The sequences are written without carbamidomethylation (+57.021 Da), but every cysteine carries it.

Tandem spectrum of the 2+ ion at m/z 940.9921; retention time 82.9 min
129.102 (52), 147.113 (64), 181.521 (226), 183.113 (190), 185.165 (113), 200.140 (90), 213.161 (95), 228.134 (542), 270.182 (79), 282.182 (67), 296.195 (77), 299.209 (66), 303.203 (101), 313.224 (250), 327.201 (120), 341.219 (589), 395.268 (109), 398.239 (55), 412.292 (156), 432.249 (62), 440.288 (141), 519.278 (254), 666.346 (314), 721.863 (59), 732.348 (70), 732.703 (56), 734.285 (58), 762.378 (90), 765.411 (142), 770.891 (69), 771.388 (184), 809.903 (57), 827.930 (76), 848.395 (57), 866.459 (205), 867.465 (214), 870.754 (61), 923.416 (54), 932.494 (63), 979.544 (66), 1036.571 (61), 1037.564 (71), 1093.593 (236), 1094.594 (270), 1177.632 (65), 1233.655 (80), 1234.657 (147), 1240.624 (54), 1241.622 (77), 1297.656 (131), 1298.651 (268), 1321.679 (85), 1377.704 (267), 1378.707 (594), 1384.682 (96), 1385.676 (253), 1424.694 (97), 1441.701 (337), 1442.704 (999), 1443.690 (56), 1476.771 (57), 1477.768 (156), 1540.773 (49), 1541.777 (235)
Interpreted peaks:
y1 147.113
y3 303.203
y4 432.249
y5 519.278
y6 666.346
y7 765.411
y8 866.459
y9 979.544
y10 1036.571
y11 1093.593
y12 1240.624
y13 1297.656
y14 1384.682
y15 1441.701
y16 1540.773
y16^2 770.891
b3 228.134
b4 341.219
b5 440.288
y1-H2O 129.102
y13-CH4SO 1233.655
y15-CH4SO 1377.704
y16-CH4SO 1476.771
y16-NH3^2 762.378
a3 200.140
a4 313.224
a5 412.292
GVL internal 270.182
y8 M+1 867.465
y11 M+1 1094.594
y12 M+1 1241.622
Assignment: AGVLVGSGM[Oxidation]GGLTVFSEGVK (0.99)
Chemical formula: C82H137N21O27S
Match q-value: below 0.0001
Protein's organism: Pisum sativum

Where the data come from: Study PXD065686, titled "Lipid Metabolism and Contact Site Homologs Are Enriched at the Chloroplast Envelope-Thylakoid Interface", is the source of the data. In terms of species, the sample is from Lathyrus oleraceus. Conditions of this sample: material: chloroplast membrane fraction; extract: sucrose gradient membrane fraction, in-gel tryptic digest. The enzyme used for digestion was trypsin. The instrument in this experiment was Orbitrap Eclipse.